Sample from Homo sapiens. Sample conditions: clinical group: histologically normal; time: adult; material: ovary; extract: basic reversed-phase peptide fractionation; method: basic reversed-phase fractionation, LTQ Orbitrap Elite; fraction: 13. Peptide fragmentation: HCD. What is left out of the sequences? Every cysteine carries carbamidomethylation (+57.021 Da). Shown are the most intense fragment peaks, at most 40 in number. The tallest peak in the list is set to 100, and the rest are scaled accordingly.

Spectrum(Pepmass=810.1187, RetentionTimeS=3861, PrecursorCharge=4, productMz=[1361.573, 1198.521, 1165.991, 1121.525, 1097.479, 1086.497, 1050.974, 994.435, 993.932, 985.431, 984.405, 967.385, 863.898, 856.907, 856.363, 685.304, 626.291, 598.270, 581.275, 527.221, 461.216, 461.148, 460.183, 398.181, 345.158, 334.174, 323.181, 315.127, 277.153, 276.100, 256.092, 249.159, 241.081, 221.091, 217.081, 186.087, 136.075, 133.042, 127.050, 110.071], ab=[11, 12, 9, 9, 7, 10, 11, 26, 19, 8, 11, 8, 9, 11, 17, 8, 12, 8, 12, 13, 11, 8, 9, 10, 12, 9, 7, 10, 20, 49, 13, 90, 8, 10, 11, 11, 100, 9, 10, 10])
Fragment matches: 276.100 y2, 461.216 y4, 598.270 y5, 685.304 y6, 856.363 y8, 863.898 y15++, 277.153 b2, 334.174 b3, 249.159 a2, 186.087 internal QG, 217.081 internal SE, 221.091 internal YG, 323.181 internal HGK, 345.158 internal LCA, 398.181 internal PYH, 460.183 internal DLCA, 461.148 internal SEED, 527.221 internal PYHE, 626.291 internal PYHEV, 110.071 Imm-H, 133.042 Imm-C(cam), 136.075 Imm-Y
Leading candidate: IYGSEEDLCALPYHEVYTIQGNSHGKPC, good
Modifications: only the fixed ones
Matched intensity: 68%
Source protein: C-type mannose receptor 2 (MRC2, Q9UBG0)
Position in protein: 160-187
Organism: Homo sapiens
Neutral mass: 3236.446 Da
Stretches of unproven order: I1-Y2, S4-Y13, H14-Q20, G21-N22, G25-K26, P27-C28